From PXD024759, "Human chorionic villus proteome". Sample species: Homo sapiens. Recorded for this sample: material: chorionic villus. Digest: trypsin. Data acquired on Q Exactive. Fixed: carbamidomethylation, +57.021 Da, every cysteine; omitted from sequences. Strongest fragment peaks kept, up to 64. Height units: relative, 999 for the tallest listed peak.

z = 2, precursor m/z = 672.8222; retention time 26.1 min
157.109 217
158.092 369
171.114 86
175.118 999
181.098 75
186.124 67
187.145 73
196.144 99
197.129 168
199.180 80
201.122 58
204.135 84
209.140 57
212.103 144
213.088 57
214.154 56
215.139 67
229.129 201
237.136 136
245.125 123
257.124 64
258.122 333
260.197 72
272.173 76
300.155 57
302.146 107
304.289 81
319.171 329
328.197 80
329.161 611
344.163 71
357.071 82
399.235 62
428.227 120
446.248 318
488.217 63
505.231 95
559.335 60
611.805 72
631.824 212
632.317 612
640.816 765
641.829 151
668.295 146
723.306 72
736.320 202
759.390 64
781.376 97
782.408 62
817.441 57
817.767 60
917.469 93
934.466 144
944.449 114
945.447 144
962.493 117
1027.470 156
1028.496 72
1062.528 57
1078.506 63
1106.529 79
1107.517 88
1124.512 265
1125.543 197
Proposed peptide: RPM(+15.99)YIYGEGSR - 0.90; or RP(+15.99)MYIYGEGSR - 0.10
These differ only in where the modification sits.
Matched intensity: 35%; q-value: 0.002; Protein's organism: Homo sapiens; Termini: one end was not made by the enzyme; Order not shown by the fragments: R1-M3, G7-E8, G9-S10
What each peak is, assuming the first:
| m/z | ion |
|---|---|
| 157.109 | y1-H2O |
| 158.092 | y1-NH3 |
| 175.118 | y1 |
| 237.136 | b2-NH3 |
| 245.125 | y2-NH3 |
| 302.146 | y3-NH3 |
| 319.171 | y3 |
| 488.217 | y5-NH3 |
| 505.231 | y5 |
| 640.816 | parent-CH4SO++ |
| 668.295 | y6 |
| 781.376 | y7 |
| 944.449 | y8 |